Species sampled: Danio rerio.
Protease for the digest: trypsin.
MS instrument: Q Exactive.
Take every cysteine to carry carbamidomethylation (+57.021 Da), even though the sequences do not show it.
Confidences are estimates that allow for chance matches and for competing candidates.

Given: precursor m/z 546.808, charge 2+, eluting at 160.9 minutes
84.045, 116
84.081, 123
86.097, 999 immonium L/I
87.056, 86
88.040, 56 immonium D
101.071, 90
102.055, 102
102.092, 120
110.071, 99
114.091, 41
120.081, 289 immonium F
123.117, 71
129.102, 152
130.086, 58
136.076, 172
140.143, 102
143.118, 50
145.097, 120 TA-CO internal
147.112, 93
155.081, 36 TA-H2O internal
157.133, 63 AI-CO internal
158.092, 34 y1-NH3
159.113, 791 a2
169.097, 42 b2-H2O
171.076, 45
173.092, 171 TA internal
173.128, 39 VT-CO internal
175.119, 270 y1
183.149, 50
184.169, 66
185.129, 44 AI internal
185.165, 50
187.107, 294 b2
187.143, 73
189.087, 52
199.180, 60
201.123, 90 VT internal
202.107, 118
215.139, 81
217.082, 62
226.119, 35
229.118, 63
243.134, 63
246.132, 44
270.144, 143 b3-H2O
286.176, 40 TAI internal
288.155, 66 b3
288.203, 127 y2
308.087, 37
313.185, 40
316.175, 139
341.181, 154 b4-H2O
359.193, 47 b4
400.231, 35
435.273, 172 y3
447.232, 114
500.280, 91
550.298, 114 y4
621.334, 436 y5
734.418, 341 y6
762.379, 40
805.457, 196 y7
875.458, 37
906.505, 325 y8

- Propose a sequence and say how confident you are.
  SVTAIADFIR (near certain)

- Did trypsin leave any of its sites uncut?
  Missed cleavages: none.

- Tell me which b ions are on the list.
  b2, b3 and b4.

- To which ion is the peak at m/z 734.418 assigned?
  Ion y6 is the peak at m/z 734.418: the last 6 residues (IADFIR), charge 1+.

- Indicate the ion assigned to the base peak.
  The peak at m/z 86.097 is assigned to immonium L/I, which represents the immonium ion of leucine or isoleucine.